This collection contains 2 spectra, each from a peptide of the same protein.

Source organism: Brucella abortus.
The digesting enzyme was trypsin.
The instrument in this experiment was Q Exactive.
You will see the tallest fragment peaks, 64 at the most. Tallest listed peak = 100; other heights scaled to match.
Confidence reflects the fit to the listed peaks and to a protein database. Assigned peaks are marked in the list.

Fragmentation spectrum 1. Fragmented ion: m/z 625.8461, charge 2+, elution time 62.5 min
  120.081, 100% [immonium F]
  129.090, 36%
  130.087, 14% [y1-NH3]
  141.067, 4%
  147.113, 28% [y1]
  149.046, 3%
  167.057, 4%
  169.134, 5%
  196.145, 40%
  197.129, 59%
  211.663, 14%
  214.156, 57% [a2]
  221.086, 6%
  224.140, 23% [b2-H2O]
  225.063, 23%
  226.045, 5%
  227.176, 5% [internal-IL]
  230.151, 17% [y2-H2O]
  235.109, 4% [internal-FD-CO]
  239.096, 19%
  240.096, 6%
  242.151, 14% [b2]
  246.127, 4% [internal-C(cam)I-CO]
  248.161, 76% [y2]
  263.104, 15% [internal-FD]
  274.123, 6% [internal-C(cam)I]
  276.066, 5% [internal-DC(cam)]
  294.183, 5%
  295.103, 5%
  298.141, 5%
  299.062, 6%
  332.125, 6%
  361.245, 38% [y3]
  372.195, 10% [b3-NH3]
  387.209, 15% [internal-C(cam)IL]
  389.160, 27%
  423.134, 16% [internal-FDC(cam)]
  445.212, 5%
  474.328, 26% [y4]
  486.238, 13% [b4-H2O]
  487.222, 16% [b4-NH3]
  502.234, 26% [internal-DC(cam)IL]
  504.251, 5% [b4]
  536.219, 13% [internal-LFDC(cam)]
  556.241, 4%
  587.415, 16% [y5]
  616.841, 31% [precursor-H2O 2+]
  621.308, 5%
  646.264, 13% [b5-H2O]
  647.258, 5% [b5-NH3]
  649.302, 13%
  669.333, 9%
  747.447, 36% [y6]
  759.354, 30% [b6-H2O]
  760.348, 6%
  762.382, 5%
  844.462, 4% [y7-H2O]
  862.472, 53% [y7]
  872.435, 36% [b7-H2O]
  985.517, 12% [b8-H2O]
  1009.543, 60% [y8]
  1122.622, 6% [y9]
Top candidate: QLFDC(cam)ILITK - 99%

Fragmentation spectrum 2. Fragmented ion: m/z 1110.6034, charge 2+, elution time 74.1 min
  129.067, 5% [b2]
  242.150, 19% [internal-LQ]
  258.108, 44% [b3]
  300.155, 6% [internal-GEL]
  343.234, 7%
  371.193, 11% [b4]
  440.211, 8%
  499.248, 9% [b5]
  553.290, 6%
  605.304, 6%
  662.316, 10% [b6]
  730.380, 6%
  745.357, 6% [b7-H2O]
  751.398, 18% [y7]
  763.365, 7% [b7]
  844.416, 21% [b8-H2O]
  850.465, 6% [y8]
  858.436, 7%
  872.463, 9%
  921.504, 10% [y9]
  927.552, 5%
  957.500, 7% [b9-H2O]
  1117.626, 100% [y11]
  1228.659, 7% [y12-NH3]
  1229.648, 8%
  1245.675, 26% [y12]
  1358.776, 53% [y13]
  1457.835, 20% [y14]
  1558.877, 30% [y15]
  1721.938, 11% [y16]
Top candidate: AGELQYTVLQPVAVFSEAAVK - 99%

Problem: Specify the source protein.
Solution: RbsB-2, ribose ABC transporter, periplasmic D-ribose-binding protein (rbsB-2, Q578Y0).

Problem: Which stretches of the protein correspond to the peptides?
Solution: AGELQYTVLQPVAVFSEAAVK (254-274), QLFDCILITK (292-301).

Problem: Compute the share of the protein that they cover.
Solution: The peptides cover 31 of the 315 residues, i.e. 10%.